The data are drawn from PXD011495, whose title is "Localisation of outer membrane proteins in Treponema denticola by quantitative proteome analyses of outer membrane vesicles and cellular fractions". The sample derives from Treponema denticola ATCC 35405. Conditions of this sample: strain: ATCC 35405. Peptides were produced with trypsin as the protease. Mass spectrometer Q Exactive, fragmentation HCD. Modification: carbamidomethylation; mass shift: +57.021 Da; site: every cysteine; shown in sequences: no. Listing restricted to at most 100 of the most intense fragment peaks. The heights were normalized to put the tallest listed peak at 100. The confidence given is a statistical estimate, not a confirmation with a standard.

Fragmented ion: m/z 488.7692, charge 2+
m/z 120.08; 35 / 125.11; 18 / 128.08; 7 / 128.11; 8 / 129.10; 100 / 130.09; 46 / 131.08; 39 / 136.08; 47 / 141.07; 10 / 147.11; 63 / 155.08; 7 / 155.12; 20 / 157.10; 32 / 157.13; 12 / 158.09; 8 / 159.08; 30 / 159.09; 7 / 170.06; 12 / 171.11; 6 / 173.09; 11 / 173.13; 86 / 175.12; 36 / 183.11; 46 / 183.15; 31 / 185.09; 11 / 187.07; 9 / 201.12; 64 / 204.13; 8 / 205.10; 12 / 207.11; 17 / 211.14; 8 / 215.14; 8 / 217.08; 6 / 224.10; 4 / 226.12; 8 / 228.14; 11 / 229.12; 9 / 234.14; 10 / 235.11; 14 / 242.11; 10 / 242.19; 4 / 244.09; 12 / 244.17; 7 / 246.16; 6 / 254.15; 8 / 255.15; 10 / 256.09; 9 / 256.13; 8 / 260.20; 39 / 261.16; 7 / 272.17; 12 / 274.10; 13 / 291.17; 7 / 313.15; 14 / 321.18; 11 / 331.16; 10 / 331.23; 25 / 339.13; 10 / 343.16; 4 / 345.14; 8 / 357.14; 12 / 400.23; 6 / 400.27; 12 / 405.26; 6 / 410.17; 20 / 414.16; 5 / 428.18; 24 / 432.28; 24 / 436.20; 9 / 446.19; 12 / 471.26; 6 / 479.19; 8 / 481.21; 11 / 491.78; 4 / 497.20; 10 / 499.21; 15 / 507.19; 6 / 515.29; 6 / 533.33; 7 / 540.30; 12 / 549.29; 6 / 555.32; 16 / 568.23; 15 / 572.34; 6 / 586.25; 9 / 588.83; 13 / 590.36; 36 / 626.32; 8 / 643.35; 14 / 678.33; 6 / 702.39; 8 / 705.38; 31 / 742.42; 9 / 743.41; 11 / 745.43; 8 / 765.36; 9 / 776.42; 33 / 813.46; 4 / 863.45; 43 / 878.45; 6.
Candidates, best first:
#1 LSADGTTALK 99%
Modified residues: none; Calculated mass: 975.5237 Da; Cleavages seen: 9 of 9; From protein: prolyl oligopeptidase (TDE_1195, Q73NF8); Location: 115-124
Explained peaks: y1-H2O (129.10); a2 (173.13); b2 (201.12); y1 (147.11); b2-H2O (183.11); y1-NH3 (130.09); y9 (863.45); y2 (260.20); y6 (590.36); y8 (776.42); y7 (705.38); y3 (331.23); y4 (432.28); int SAD (274.10); int ADG (244.09); int GTTA (331.16); int SAD-H2O (256.09); int ADGT (345.14); b3-H2O (254.15); y5 (533.33); a3 (244.17); y6-H2O (572.34); y2-H2O (242.19)